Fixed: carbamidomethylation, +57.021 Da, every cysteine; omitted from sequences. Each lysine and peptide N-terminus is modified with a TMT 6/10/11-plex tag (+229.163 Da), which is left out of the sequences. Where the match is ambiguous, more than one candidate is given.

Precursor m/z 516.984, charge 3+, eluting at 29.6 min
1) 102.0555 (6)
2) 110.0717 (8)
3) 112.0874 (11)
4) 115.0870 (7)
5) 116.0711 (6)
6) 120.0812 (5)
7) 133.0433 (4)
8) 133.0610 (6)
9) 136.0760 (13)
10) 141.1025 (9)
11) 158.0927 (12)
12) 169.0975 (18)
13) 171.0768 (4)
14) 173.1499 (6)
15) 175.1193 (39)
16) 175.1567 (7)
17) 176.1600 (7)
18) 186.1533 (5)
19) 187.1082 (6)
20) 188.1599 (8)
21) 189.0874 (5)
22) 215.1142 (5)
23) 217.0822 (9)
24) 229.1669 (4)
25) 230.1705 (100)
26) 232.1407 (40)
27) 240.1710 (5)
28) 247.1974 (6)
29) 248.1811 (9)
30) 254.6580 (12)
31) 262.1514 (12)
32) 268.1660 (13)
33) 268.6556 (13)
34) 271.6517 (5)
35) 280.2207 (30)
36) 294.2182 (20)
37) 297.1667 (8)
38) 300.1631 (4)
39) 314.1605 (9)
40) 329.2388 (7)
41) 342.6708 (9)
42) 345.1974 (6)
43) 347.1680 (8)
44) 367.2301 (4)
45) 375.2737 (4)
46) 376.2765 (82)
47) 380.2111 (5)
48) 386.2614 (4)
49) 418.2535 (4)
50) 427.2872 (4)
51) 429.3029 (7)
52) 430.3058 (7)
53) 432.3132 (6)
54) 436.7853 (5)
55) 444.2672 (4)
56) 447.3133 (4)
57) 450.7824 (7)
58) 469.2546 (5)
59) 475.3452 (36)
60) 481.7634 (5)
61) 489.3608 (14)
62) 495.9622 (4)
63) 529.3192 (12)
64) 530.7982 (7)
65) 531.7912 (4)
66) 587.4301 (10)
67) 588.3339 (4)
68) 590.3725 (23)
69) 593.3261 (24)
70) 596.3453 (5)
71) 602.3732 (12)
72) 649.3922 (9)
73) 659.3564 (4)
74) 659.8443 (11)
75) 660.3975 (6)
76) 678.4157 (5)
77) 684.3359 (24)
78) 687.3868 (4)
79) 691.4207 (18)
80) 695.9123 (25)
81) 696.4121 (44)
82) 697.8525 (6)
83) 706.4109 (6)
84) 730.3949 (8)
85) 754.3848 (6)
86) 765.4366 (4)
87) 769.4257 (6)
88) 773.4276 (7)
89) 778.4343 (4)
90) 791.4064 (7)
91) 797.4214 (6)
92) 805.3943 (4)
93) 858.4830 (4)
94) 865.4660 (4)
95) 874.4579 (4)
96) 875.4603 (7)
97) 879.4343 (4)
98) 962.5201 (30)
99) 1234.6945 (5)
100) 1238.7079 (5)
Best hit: KPSECLK
Match confidence: 0.99
Lower-ranked matches: -
Molecular formula: C60[13C]12H124N13[15N]3O18S; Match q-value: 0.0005; Protein: Cytochrome c oxidase assembly factor 5 (COA5, A0A669E2E2); Residues: 38-44; Organism: Oreochromis niloticus
What each peak is:
376.2765: y1
489.3608: y2
649.3922: y3
778.4343: y4
865.4660: y5
962.5201: y6
481.7634: y6(2+)
587.4301: b1
294.2182: b1(2+)
386.2614: b3(2+)
450.7824: b4(2+)
530.7982: b5(2+)
102.0555: immonium E
133.0433: immonium C(cam)
230.1705: tag ion

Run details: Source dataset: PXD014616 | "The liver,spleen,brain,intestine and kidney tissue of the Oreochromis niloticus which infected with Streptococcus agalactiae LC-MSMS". The sample comes from Oreochromis niloticus niloticus. Experimental condition: fraction: 5. Proteins were digested with trypsin. Mass spectrometer Q Exactive, fragmentation HCD.